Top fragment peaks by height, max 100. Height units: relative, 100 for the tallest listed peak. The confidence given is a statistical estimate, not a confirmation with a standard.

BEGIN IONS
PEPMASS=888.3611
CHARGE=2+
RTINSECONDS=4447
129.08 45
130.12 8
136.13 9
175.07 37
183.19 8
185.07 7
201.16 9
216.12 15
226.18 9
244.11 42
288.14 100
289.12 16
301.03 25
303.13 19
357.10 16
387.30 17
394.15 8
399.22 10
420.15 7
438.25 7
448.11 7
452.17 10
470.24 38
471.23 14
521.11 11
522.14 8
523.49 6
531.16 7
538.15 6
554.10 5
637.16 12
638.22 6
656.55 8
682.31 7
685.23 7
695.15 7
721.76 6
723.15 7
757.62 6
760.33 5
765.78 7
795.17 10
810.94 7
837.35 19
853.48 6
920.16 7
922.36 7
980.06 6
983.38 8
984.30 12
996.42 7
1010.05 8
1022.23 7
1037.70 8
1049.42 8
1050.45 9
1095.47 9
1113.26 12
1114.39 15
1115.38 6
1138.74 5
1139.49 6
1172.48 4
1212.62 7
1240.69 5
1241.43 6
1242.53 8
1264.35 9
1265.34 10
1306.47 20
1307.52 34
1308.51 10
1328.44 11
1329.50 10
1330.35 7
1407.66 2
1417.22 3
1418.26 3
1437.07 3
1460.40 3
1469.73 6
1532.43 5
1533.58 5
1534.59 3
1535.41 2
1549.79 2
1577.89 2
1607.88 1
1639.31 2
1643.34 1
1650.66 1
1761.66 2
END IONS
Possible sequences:
  NEGFSQEM[Oxidation]SLDEW[Dioxidation]R (85%)
  another sequence or form (15%)
Formula: C73H106N20O30S; Intensity explained: 26%; Backbone bonds with an ion: 10 of 13; Neutral mass: 1774.708 Da
Explained peaks:
244.11,b2
175.07,y1
301.03,b3
837.35,y6
216.12,a2
637.16,y4
984.30,y7
1113.26,y8
1328.44,y10
1329.50,y10 13C
522.14,y3
420.15,a4
448.11,b4
922.36,b8-NH3
1241.43,y9
638.22,y4 13C
1139.49,b10
1532.43,y12
1533.58,y12 13C

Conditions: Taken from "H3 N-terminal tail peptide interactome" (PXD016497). Organism(s): Xenopus laevis. Recorded for this sample: material: egg extract; extract: biotinylated H3.3 N-terminal tail peptide pull-down, streptavidin beads. Proteins were digested with trypsin. The spectra come from Orbitrap Fusion, and fragmentation was by HCD. Fragment tolerance: 0.5 m/z.